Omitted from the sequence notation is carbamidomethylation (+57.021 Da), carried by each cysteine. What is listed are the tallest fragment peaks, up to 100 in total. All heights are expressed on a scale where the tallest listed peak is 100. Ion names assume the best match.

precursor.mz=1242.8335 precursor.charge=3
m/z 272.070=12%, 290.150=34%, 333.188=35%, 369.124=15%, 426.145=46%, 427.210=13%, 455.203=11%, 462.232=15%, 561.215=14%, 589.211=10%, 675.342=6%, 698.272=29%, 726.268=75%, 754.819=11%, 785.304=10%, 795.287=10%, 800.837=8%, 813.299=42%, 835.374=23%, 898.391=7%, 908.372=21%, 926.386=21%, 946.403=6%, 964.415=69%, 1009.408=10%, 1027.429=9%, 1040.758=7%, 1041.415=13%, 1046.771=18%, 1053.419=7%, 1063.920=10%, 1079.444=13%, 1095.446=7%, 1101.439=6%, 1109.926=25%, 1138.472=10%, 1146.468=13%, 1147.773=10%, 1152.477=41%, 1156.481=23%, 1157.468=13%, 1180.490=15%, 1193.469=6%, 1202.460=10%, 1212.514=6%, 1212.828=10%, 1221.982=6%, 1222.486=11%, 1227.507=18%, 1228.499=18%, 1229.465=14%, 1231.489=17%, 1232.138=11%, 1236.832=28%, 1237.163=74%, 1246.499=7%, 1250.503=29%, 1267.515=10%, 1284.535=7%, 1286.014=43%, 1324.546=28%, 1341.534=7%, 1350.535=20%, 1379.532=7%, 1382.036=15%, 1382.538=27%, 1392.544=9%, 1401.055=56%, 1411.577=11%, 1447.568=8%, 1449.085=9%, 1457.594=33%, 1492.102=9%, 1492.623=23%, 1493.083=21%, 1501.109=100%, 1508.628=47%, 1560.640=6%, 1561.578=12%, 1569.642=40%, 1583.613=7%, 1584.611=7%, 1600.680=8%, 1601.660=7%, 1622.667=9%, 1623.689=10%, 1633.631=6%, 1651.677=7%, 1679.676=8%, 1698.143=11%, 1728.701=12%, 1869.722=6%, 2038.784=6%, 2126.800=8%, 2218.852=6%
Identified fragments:
ion	m/z
y3	333.188
y4	462.232
y6	675.342
y7	835.374
y8	964.415
y9	1079.444
y10	1180.490
y11	1267.515
y12	1324.546
y13	1411.577
y14	1508.628
y14^2+	754.819
y15	1622.667
y17	1869.722
y19	2126.800
y19^2+	1063.920
y21^2+	1221.982
y22^2+	1250.503
y23^2+	1286.014
y24^2+	1350.535
y25^2+	1401.055
y26^2+	1457.594
y27^2+	1501.109
y28^2+	1569.642
y30^2+	1679.676
y31^3+	1152.477
b2	272.070
b3	369.124
b4	426.145
b5	589.211
b6	726.268
b7	813.299
b8	926.386
b9	1027.429
b10	1156.481
b11	1227.507
b12	1284.535
b14	1600.680
b14^2+	800.837
b19	2218.852
b19^2+	1109.926
b25^2+	1382.036
b28^2+	1583.613
y8-H2O	946.403
y24-H2O^2+	1341.534
y25-NH3^2+	1392.544
y26-NH3^2+	1449.085
y27-H2O^2+	1492.102
y28-H2O^2+	1560.640
b7-H2O	795.287
b8-H2O	908.372
b10-H2O	1138.472
b21-NH3^2+	1193.469
a5	561.215
a6	698.272
a7	785.304
a8	898.391
precursor-H2O^3+	1236.832
precursor-NH3^3+	1237.163
int(PGYH)	455.203
y21^2+ M+1	1222.486
b25^2+ M+1	1382.538
Rank 1: CQ(-nh3)PGYHSLTEAGCRPCSCNPSGSTDECNVETGR
Conf.: favoured, 75%

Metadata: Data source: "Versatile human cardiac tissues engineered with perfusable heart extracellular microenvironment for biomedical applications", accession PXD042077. The biological source of the sample is Sus scrofa domesticus. Porcine hearts decellularized and processed to ECM hydrogel; bottom-up proteomics digestion; LC-MS/MS on Q Exactive HF. Conditions of this sample: material: decellularized heart extracellular matrix hydrogel. The protein sample was treated with trypsin for digestion. These are HCD spectra acquired on Q Exactive HF.